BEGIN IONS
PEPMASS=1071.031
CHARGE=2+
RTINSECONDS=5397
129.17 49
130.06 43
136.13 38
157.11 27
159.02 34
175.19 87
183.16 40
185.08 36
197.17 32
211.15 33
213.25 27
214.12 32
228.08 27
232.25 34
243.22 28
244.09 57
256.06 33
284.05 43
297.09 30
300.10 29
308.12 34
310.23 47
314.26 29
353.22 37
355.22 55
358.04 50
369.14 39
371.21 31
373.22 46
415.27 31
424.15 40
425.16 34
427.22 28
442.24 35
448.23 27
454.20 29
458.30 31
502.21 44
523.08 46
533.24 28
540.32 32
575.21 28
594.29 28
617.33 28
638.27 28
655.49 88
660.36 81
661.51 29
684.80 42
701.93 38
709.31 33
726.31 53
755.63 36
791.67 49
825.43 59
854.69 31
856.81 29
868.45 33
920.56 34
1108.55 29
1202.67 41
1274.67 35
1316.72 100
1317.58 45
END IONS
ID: DPGTANVAVPDMVSGIDAGVAGK
Match probability: 90%
Formula: C90H149N25O33S | Backbone bonds with an ion: 8 of 22 | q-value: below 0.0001 | Measured neutral mass: 2140.047 Da | Stretches of unproven order: D1-P2, G3-T4, N6-V7, P10-I16, A18-K23
Peak labels: 1316.72 = y14, 655.49 = b7, 825.43 = b9, 726.31 = b8, 129.17 = y1-18, 1317.58 = y14 isotope, 502.21 = y6, 424.15 = b5-18, 353.22 = b4-18, 185.08 = a2, 442.24 = b5, 709.31 = b8-17, 371.21 = b4, 638.27 = b7-17, 617.33 = y7, 213.25 = b2

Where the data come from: Sample origin: Mycolicibacterium smegmatis. Sample details: material: whole cells; medium: Middlebrook 7H9; time: mid-exponential phase (OD600 0.8); genotype: wild type. Proteins were proteolysed with trypsin. Instrument | Orbitrap Fusion. Fragments were measured at unit resolution, so match them within 0.5 m/z.